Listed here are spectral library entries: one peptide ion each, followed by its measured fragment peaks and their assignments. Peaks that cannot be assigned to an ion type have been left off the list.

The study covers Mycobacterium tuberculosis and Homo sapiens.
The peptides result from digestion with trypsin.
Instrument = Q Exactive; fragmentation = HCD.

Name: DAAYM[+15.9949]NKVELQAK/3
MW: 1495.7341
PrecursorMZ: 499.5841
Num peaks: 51
101.071 5 imm(Q)
102.055 2 imm(E)
115.086 6 internal-AA-CO
129.102 36 y(1)-H2O
130.086 13 y(1)-NH3
136.075 35 imm(Y)
143.081 3 internal-AA
147.112 20 y(1)
159.076 100 a(2)
169.060 3 b(2)-H2O
187.071 48 b(2)
200.139 4 y(2)-H2O
201.123 2 y(2)-NH3
207.112 18 internal-AY-CO
218.149 19 y(2)
229.117 3 internal-VE
235.107 7 internal-AY
242.149 4 internal-LQ
243.145 4 internal-NK
258.108 6 b(3)
262.085 4 internal-M[+15.9949]N
311.105 4 internal-YM[+15.9949]
313.187 2 internal-LQA
328.197 4 y(3)-H2O
329.180 6 y(3)-NH3
342.210 2 internal-NKV
346.207 6 y(3)
353.181 2 internal-ELQ-H2O
371.189 2 internal-ELQ
382.142 3 internal-AYM[+15.9949]
456.763 1 y(8)-NH3^2
459.291 11 y(4)
465.275 3 y(8)^2
489.249 2 internal-M[+15.9949]NKV
506.792 6 y(9)-CH4SO^2
530.279 2 y(9)-NH3^2
538.791 16 y(9)^2
570.323 3 y(5)-H2O
571.301 3 y(5)-NH3
588.329 30 y(5)
611.812 2 y(10)-NH3^2
620.321 16 y(10)^2
623.841 15 y(11)-CH4SO^2
647.330 2 y(11)-NH3^2
655.840 15 y(11)^2
687.401 19 y(6)
815.498 5 y(7)
912.516 2 y(8)-NH3
929.538 11 y(8)
1012.575 4 y(9)-CH4SO
1076.565 2 y(9)
Match confidence: secure, 99%

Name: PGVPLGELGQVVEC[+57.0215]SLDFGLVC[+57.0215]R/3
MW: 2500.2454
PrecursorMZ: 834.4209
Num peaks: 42
101.071 21 imm(Q)
102.055 8 imm(E)
120.081 100 imm(F)
133.043 11 imm(C(cam))
143.118 6 internal-LG-CO
155.081 30 b(2)
171.112 17 internal-LG
173.128 17 internal-SL-CO
175.119 33 y(1)
183.149 17 internal-PL-CO
186.086 7 internal-GQ
201.123 18 internal-SL
211.144 10 internal-PL
215.138 8 internal-EL-CO
226.155 10 a(3)
228.133 17 internal-QV
229.118 28 internal-VE
243.132 6 internal-EL
254.149 23 b(3)
299.170 7 internal-LGQ
335.148 22 y(2)
397.207 19 internal-PLGE
434.216 29 y(3)
464.290 5 b(5)
510.290 7 internal-PLGEL
547.303 15 y(4)
604.320 56 y(5)
650.342 21 b(7)
734.373 5 y(6)-NH3
751.393 49 y(6)
763.424 19 b(8)
866.416 66 y(7)
948.514 32 b(10)
979.490 9 y(8)
1047.587 37 b(11)
1066.529 26 y(9)
1146.634 9 b(12)
1226.563 18 y(10)
1275.690 6 b(13)
1355.586 18 y(11)
1356.594 21 y(11) M+1
1454.672 6 y(12)
Match confidence: secure, 99%